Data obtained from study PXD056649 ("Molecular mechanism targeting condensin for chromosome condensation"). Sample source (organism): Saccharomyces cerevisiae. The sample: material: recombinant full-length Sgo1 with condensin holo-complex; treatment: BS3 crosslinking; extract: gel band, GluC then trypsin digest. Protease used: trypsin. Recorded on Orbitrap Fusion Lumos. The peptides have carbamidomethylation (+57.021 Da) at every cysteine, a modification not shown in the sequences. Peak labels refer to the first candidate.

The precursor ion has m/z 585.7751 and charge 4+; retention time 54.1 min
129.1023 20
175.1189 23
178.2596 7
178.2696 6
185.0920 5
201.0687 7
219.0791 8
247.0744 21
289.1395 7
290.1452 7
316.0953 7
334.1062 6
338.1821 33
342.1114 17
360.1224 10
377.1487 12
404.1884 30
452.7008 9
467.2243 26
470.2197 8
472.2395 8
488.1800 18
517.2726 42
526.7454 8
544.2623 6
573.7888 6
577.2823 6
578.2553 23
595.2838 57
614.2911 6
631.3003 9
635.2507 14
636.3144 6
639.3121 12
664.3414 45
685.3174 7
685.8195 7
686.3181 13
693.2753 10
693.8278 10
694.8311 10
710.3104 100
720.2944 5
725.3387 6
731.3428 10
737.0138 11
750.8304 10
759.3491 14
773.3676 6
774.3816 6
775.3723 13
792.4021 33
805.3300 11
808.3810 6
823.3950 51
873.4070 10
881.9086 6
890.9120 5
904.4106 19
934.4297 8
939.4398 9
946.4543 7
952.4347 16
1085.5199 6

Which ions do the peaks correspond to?
175.1189 -> y1 +R | 338.1821 -> y2 +Y | 467.2243 -> y3 +E | 595.2838 -> y4 +Q | 710.3104 -> y5 +D | 823.3950 -> y6 +L | 952.4347 -> y7 +E | 737.0138 -> y18^3+ | 247.0744 -> b2 +MD | 334.1062 -> b3 +S | 904.4106 -> b8 | 694.8311 -> b12^2+ | 759.3491 -> b13^2+ +E | 544.2623 -> b14^3+ +L | 873.4070 -> b15^2+ +D | 578.2553 -> y4-NH3 | 289.1395 -> y4-H2O^2+ | 934.4297 -> y7-H2O | 316.0953 -> b3-H2O | 685.8195 -> b12-H2O^2+ | 686.3181 -> b12-NH3^2+ | 750.8304 -> b13-NH3^2+ | 219.0791 -> a2 | 472.2395 -> VKED internal

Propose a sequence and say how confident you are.
MDSVKEDVKNNQELDQEYR
Probability: 99%

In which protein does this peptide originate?
Structural maintenance of chromosomes protein 4 (SMC4, Q12267), residues 1134 to 1152.

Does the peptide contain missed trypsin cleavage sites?
No cut occurred after K5 and K9, so the count is 2.

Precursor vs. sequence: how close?
Compared with the calculated m/z (585.7748), the error amounts to +0.6 ppm.